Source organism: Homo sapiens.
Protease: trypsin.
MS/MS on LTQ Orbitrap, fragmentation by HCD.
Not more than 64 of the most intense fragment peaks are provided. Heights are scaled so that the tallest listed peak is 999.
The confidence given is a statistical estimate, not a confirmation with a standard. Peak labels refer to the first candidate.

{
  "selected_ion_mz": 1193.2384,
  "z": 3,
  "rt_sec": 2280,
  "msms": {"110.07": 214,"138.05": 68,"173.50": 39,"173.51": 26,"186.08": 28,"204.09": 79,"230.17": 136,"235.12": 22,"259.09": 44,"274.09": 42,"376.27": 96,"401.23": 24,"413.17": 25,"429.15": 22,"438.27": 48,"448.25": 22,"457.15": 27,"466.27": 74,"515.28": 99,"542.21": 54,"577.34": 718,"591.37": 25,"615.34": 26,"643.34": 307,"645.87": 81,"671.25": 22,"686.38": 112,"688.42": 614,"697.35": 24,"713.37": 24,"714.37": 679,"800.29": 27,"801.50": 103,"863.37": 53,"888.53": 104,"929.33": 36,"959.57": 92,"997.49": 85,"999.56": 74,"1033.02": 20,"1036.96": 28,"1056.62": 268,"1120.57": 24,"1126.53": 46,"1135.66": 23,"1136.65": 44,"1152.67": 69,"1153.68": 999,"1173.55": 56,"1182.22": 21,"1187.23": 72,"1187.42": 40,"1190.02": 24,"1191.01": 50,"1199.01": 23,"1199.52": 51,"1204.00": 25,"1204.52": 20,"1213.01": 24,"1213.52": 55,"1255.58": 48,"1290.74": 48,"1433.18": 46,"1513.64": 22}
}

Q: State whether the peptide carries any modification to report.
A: Yes, it has a TMT 6/10/11-plex tag on the N-terminus and a TMT 6/10/11-plex tag on K29.

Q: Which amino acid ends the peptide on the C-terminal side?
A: Lysine, i.e. K.

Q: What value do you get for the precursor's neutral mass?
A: 3576.693 Da [(m/z − 1.00728) × 3].

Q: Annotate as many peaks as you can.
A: 1153.68 = y9, 577.34 = y9++, 714.37 = b5, 688.42 = y4, 643.34 = b4, 1056.62 = y8, 110.07 = Imm-H, 230.17 = whole tag, 686.38 = a5, 888.53 = y6, 801.50 = y5, 515.28 = b3, 376.27 = y1, 959.57 = y7, 997.49 = b8, 645.87 = y10++, 466.27 = int. PPASL, 1187.23 = p-H2O+++, 1213.52 = b20++ isotope, 542.21 = int. PGEEE, 1255.58 = b10, 1290.74 = y10, 1126.53 = b9, 259.09 = int. EE, 1136.65 = y9-NH3, 615.34 = a4, 1204.00 = b20-H2O++, 591.37 = y3, 413.17 = int. PGEE, 697.35 = b5-NH3, 401.23 = b2, 1213.01 = b20++, 1135.66 = y9-H2O, 1513.64 = b12, 671.25 = int. PGEEEE, 235.12 = int. HP, 1033.02 = y17++

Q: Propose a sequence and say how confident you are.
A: (+229.16)-GNNQAPGEEEEEEEEATNTHPPASLPSQK(+229.16) - confident, 99%

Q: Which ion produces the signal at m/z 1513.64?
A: It is b12 at m/z 1513.64: the first 12 residues (GNNQAPGEEEEE), charge 1+.

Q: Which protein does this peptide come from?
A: Chromogranin-A (CHGA, P10645), residues 165 to 193.